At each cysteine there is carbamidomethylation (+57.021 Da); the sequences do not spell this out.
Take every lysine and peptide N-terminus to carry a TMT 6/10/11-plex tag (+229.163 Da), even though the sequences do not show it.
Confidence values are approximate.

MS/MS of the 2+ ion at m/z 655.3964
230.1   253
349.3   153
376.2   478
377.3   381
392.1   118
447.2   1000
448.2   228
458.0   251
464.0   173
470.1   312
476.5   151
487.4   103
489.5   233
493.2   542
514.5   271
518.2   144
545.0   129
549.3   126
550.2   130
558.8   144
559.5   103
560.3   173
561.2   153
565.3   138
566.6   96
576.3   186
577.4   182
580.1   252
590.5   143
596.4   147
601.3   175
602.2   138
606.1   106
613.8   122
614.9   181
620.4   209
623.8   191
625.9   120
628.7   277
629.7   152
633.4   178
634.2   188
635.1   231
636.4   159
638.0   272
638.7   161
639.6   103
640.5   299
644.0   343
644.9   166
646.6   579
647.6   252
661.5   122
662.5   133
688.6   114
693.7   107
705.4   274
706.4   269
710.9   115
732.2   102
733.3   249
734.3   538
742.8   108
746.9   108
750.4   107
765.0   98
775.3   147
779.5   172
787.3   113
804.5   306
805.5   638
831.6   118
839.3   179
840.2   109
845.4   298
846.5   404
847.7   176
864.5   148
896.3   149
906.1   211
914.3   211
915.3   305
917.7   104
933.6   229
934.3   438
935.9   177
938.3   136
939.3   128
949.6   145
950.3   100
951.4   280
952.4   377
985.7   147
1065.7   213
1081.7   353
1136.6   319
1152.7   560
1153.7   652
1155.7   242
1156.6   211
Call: FSLGAVFLAR - high, 90%
Modifications: only the fixed ones
Formula: C60[13C]4H101N14[15N]O14
Bond coverage: 4 of 9
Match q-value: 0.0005
Protein: Member of the kelch motif protein family (PAPYR_4017, A0ABQ8UT72)
Location: 157-166
Measured neutral mass: 1308.778 Da
Matched peaks: 349.3 [a1], 549.3 [a3], 646.6 [parent-H2O^2+], 705.4 [b5], 804.5 [b6], 846.5 [y8], 933.6 [y9]

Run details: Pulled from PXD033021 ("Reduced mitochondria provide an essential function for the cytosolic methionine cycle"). The origin of the sample is Paratrimastix pyriformis. Sample conditions: material: cells; tmt channels: differential centrifugation subcellular fractions (LOPIT). Digestion enzyme: trypsin. Instrument: Orbitrap Fusion; fragmentation: CID. Fragment tolerance: 0.5 m/z.